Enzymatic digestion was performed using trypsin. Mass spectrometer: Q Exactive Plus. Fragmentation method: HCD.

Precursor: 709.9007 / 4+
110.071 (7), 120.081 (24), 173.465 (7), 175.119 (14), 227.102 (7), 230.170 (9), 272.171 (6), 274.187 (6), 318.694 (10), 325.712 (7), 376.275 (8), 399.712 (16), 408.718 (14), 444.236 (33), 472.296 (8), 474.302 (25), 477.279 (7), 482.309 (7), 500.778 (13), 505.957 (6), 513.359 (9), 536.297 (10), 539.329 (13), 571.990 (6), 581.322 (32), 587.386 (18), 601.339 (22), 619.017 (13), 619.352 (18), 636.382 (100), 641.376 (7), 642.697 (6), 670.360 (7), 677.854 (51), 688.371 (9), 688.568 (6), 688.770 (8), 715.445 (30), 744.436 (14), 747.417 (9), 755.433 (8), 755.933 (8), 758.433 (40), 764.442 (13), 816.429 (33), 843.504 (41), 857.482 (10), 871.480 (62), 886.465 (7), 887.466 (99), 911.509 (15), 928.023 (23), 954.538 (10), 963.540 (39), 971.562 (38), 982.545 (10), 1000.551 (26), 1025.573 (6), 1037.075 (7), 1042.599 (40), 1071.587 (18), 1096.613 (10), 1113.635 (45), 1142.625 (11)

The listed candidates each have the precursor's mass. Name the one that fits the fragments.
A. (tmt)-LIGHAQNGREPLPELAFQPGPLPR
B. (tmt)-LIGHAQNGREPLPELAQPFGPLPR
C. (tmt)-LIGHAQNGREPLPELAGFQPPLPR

It's A: (tmt)-LIGHAQNGREPLPELAFQPGPLPR.

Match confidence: very high
Ions assigned: {"y6": 636.382, "b14(2+)": 871.480, "b12(2+)": 758.433, "b14(3+)": 581.322, "Imm-F": 120.081, "b15(2+)": 928.023, "y6-NH3": 619.352, "y8": 911.509, "y1": 175.119, "y7": 764.442, "b15(3+)": 619.017, "y5": 539.329, "b16-H2O(2+)": 954.538, "y9": 982.545, "y6(2+)": 318.694, "tag ion": 230.170, "y7-NH3": 747.417, "b3": 513.359, "b17(2+)": 1037.075, "Imm-H": 110.071, "internal EP": 227.102, "b4(2+)": 325.712, "y4": 482.309, "y2": 272.171, "b12(3+)": 505.957, "b16(3+)": 642.697}